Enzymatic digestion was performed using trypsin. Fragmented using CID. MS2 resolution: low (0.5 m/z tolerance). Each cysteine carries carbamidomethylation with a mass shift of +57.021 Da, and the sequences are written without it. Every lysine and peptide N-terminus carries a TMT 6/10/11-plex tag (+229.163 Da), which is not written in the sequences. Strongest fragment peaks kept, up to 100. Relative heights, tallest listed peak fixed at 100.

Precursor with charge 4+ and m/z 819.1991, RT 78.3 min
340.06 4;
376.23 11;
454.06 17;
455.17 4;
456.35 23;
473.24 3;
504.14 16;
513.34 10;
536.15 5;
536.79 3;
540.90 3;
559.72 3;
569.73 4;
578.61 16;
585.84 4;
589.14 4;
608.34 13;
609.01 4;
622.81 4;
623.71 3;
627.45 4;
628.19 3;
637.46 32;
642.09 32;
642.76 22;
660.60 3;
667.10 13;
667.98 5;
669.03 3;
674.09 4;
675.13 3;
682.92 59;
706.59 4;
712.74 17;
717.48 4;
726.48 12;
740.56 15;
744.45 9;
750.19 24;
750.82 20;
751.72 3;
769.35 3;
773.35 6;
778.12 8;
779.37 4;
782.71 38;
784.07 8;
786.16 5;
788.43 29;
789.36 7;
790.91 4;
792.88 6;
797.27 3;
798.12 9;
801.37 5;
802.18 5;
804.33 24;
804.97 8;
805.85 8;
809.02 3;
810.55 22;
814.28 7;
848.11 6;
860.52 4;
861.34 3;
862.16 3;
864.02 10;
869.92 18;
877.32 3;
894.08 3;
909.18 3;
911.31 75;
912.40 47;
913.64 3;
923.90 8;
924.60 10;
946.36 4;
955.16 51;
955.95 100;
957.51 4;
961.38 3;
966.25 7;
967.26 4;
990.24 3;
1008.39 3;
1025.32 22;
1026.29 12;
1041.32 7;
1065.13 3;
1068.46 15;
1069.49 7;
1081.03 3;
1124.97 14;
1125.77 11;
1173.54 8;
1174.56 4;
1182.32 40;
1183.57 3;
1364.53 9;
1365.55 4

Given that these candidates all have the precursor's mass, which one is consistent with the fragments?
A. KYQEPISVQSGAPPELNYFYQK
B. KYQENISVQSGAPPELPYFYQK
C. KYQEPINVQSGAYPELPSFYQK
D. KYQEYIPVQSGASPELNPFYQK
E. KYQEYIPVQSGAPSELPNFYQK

KYQEYIPVQSGASPELNPFYQK, labeled D. Ion types: b and y; matched: 6 for A, 5 for B, 9 for C, 23 for D and 19 for E.

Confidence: firm, 99%
Annotated peaks:
m/z 376.23: y1
m/z 504.14: y2
m/z 667.10: y3
m/z 814.28: y4
m/z 911.31: y5
m/z 456.35: y5++
m/z 1025.32: y6
m/z 513.34: y6++
m/z 1364.53: y9
m/z 682.92: y9++
m/z 726.48: y10++
m/z 750.19: b2
m/z 642.09: b6++
m/z 740.56: b8++
m/z 804.33: b9++
m/z 955.95: b13++
m/z 1068.46: b15++
m/z 1182.32: b17++
m/z 1124.97: b16++ or y18-H2O++
m/z 667.98: y3 13C
m/z 912.40: y5 13C
m/z 1026.29: y6 13C
m/z 1365.55: y9 13C